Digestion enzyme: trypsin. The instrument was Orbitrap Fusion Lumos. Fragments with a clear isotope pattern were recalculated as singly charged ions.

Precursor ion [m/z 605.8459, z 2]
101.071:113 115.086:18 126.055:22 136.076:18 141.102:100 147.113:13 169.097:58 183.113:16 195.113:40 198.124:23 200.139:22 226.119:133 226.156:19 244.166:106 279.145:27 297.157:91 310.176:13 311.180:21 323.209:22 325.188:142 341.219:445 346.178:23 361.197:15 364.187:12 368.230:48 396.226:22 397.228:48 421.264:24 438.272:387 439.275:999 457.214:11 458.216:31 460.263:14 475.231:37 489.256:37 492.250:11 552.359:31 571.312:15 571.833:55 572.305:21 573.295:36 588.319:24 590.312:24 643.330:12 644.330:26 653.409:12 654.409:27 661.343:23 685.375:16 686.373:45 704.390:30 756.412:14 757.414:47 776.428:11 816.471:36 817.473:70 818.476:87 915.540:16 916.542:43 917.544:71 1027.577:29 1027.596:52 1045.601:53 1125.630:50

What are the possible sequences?
APQVYTIPPPK
Estimated probability: 0.99

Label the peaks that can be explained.
101.071 [imm. Q]; 136.076 [imm. Y]; 141.102 [a(2)+]; 147.113 [y(1)+]; 169.097 [b(2)+]; 226.156 [y(2)-H2O+]; 244.166 [y(2)+]; 279.145 [b(3)-H2O+]; 297.157 [b(3)+]; 323.209 [y(3)-H2O+]; 325.188 [int PQV]; 341.219 [y(3)+]; 346.178 [int VYT-H2O]; 364.187 [int VYT]; 368.230 [a(4)+]; 396.226 [b(4)+]; 438.272 [y(4)+]; 492.250 [int QVYT]

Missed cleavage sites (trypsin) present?
None present.